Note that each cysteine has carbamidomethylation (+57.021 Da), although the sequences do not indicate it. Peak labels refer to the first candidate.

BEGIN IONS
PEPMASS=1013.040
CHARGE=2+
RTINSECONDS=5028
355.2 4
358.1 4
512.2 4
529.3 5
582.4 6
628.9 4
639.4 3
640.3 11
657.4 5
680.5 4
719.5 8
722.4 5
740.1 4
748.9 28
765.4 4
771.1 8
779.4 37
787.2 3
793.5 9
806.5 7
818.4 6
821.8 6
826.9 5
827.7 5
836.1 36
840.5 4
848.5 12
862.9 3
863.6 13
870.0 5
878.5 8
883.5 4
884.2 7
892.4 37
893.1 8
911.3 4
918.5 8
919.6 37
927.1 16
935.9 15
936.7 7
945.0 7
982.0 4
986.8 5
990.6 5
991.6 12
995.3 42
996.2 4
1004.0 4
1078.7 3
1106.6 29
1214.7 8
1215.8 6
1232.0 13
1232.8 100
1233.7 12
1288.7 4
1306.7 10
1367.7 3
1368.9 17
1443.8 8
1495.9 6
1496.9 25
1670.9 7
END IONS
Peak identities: [(355.2, "y_3"), (582.4, "y_5"), (719.5, "y_6"), (818.4, "y_7"), (919.6, "y_8"), (1232.8, "y_11"), (1368.9, "y_12"), (1496.9, "y_14"), (748.9, "y_14^2+"), (806.5, "y_15^2+"), (863.6, "y_16^2+"), (529.3, "b_4"), (657.4, "b_6"), (793.5, "b_7"), (991.6, "b_9"), (1106.6, "b_10"), (1306.7, "b_12"), (1443.8, "b_13"), (722.4, "b_13^2+"), (779.4, "b_14^2+"), (1670.9, "b_15"), (836.1, "b_15^2+"), (892.4, "b_16^2+"), (935.9, "b_17^2+"), (1214.7, "y_11-H2O"), (512.2, "b_4-NH3"), (639.4, "b_6-H2O"), (640.3, "b_6-NH3"), (1288.7, "b_12-H2O"), (927.1, "b_17-H2O^2+"), (765.4, "a_7"), (1078.7, "a_10"), (1215.8, "y_11-H2O 13C"), (1233.7, "y_11 13C")]
Peptide call: WLNDGAK(+8)PTDTVHNILSK(+8) [99%]
Modified residues: a heavy SILAC label on K7 and a heavy SILAC label on K18; Elemental formula: C77[13C]12H141N21[15N]4O28; Theoretical neutral mass: 2024.0662 Da; Share of listed intensity explained: 73%; Bonds covered: 14 of 17; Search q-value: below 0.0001

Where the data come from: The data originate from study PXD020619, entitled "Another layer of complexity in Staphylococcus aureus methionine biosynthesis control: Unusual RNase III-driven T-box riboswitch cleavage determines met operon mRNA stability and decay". Organism of origin: Staphylococcus aureus subsp. aureus str. Newman. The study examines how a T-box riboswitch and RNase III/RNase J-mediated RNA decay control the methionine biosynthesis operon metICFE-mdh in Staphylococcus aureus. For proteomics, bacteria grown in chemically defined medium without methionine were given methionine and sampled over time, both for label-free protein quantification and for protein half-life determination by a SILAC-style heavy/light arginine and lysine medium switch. Proteolytic enzyme: trypsin. The method of fragmentation was CID. Expect fragment mass errors of up to 0.5 m/z.